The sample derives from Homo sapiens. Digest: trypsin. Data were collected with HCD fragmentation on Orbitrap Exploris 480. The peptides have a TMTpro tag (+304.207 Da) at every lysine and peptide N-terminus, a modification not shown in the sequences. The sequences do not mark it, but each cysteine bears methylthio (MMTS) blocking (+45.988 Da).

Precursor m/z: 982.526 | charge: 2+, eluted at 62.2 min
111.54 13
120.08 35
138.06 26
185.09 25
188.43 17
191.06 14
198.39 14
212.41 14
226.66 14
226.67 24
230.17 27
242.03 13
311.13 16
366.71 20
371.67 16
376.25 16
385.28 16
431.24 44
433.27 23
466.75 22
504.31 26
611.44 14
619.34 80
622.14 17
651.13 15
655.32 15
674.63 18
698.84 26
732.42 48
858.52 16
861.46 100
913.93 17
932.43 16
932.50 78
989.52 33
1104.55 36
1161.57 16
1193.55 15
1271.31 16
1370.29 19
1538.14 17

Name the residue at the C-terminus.
Alanine [A].

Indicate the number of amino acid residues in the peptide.
Number of residues: 17.

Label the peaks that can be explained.
376.25 b1 +A
504.31 b2 +Q
619.34 b3 +D
732.42 b4 +I
861.46 b5 +E
932.50 b6 +A
989.52 b7 +G
1104.55 b8 +D
1161.57 b9 +G

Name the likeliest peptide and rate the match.
AQDIEAGDGTTSVVIIA - 99%

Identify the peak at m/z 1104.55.
Ion b8 is the peak at m/z 1104.55: the first 8 residues (AQDIEAGD), charge 1+.

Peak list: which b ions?
b1, b2, b3, b4, b5, b6, b7, b8 and b9.

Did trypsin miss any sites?
Zero missed sites.

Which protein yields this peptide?
T-complex protein 1 subunit delta (CCT4, P50991), residues 97 to 113.